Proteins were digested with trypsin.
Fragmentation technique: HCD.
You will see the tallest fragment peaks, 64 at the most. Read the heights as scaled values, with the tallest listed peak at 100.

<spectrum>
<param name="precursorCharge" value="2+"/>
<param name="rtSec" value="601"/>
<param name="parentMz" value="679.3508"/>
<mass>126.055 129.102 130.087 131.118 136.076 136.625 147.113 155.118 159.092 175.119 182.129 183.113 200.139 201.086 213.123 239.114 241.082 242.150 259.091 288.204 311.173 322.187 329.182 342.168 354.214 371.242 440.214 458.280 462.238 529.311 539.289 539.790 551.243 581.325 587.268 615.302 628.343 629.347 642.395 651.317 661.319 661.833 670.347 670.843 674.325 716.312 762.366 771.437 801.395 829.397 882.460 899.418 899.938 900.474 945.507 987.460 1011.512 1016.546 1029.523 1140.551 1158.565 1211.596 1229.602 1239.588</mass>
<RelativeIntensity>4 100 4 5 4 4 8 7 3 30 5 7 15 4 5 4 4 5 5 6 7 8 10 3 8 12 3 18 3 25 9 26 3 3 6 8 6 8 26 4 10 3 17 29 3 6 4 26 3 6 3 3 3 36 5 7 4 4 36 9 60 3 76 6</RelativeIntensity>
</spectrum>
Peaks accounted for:
175.119  y1
371.242  y3
529.311  y5
642.395  y6
771.437  y7
900.474  y8
1029.523  y9
1158.565  y10
1229.602  y11
615.302  y11^2
200.139  b2
329.182  b3
587.268  b5
716.312  b6
829.397  b7
987.460  b9
354.214  y3-NH3
1011.512  y9-H2O
1140.551  y10-H2O
1211.596  y11-H2O
182.129  b2-H2O
183.113  b2-NH3
311.173  b3-H2O
440.214  b4-H2O
801.395  a7
670.347  prec-H2O^2
670.843  prec-NH3^2
201.086  internal-AE
241.082  internal-EE-H2O
259.091  internal-EE
Top hit: KAEEEELASPVR (0.99)
Mods: none
Molecular formula: C57H96N16O22
Calculated monoisotopic mass: 1356.6885 Da
Error: -1.1 ppm
Matched intensity: 62%
Bonds covered: 9 of 11
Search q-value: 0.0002
Measured neutral mass: 1356.687 Da
Residues the ladder does not order: A8-S9, P10-V11